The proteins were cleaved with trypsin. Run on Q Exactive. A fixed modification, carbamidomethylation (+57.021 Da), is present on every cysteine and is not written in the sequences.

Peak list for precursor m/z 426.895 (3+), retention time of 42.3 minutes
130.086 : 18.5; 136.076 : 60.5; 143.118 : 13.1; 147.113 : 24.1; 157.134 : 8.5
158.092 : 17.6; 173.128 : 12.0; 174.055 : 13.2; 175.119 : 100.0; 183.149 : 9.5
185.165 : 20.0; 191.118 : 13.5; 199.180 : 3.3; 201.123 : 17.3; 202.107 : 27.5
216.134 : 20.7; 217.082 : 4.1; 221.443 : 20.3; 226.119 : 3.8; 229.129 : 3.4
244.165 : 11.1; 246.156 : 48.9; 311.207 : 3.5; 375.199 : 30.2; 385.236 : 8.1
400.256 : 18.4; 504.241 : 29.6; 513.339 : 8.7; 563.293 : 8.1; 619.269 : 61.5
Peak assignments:
ion	m/z
y1 +R	175.119
y2 +A	246.156
y3 +E	375.199
y4 +E	504.241
y5 +D	619.269
b2 +SK	216.134
b5 +IIA	513.339
y1-NH3	158.092
y2-NH3	229.129
b3-H2O	311.207
Leading candidate: SKIIAFDEEAR
Est. probability: 0.99
Molecular formula: C56H91N15O19 | Theoretical neutral mass: 1277.6616 Da | Matched intensity: 51% | Backbone bonds with an ion: 7 of 10 | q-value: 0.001 | Precursor neutral mass: 1277.663 Da